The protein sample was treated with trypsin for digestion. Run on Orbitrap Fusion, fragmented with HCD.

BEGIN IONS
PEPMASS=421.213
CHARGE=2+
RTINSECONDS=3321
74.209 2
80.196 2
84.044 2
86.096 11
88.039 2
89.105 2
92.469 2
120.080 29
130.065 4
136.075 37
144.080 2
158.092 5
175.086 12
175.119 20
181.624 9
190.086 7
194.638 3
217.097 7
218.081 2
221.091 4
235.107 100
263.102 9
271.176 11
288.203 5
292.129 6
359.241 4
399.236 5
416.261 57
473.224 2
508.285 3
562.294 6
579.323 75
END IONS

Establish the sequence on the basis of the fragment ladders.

The precursor sits at m/z 421.213 with charge 2+, so the neutral mass is 840.411 Da.

y ions: C-terminus first, starting mass water plus a proton (19.018):
y1 175.119: +156.101 = R
y2 288.203: +113.084 = L/I
y3 359.241: +71.038 = A
y4 416.261: +57.020 = G
y5 579.323: +163.062 = Y
Last y -> MH+ (whole peptide): 262.10 = a mass that would fit D + F, or M + M

From these steps alone: [gap 262.10]YGALR. L is written for L/I.

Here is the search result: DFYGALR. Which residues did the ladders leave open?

262.10: DF, 262.095 by calculation
Total: 840.413 Da calculated, 840.411 Da from the precursor.

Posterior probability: 99%
Peaks accounted for: a2 (235.107), y5 (579.323), y4 (416.261), imm Y (136.075), imm F (120.080), y1 (175.119), imm L/I (86.096), y2-NH3 (271.176), b2 (263.102), int(YGA) (292.129), y5-NH3 (562.294), y1-NH3 (158.092), y2 (288.203), y4-NH3 (399.236), int(YG) (221.091), y3 (359.241), a1 (88.039)